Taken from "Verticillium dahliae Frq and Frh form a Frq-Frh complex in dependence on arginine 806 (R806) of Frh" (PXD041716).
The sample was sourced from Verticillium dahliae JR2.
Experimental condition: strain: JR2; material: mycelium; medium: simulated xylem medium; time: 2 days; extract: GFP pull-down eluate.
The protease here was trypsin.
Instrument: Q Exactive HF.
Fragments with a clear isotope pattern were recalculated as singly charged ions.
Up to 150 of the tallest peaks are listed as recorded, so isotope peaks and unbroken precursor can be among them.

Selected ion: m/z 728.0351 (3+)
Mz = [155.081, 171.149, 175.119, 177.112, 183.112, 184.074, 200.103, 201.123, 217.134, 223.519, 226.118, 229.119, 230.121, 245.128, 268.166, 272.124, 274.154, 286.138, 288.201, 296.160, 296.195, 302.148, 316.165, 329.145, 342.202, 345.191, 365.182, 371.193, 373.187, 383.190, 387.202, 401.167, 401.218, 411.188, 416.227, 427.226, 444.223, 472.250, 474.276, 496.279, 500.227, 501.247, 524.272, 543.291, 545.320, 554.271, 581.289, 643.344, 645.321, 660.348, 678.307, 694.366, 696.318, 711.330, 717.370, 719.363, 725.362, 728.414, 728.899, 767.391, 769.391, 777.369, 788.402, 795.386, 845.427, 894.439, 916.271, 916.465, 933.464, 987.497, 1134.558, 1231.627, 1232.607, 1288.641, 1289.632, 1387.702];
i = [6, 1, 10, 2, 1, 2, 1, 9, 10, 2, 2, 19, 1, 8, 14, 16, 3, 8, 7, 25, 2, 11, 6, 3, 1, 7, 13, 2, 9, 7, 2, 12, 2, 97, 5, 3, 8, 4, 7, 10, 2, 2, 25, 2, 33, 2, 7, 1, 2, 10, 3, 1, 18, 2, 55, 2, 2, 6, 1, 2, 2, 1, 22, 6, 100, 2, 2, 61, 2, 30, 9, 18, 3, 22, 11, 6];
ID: (pyro)-QAIDLGDVVGPFAAGAGDAWLR
Conf.: secure, 99%
PTMs: cyclisation to pyroglutamate on the N-terminus | Formula: C99H148N26O30 | Monoisotopic mass: 2181.0855 Da | Matched intensity: 89% | Measured neutral mass: 2181.083 Da | Order not fixed by the main ion series: Q1-I3
Fragment assignments:
155.081: a2
175.119: y1
200.103: int(AAG)
201.123: int(ID-CO)
217.134: int(PF-CO)
229.119: int(ID)
230.121: int(ID) M+1
245.128: int(PF)
268.166: a3
272.124: int(GDV)
286.138: int(DLG)
288.201: y2
296.160: b3
302.148: int(GPF)
316.165: int(PFA)
342.202: int(IDL)
371.193: int(GDVV)
373.187: int(GPFA)
383.190: a4
387.202: int(PFAA)
401.167: int(DLGD)
401.218: int(VGPF)
411.188: b4
444.223: int(PFAAG)
474.276: y3
496.279: a5
524.272: b5
545.320: y4
581.289: b6
660.348: y5
678.307: b7-H2O
694.366: y14++
696.318: b7
717.370: y6
767.391: a8
777.369: b8-H2O
788.402: y7
795.386: b8
845.427: y8
894.439: b9
916.465: y9
933.464: b10-H2O
987.497: y10
1134.558: y11
1231.627: y12
1288.641: y13
1387.702: y14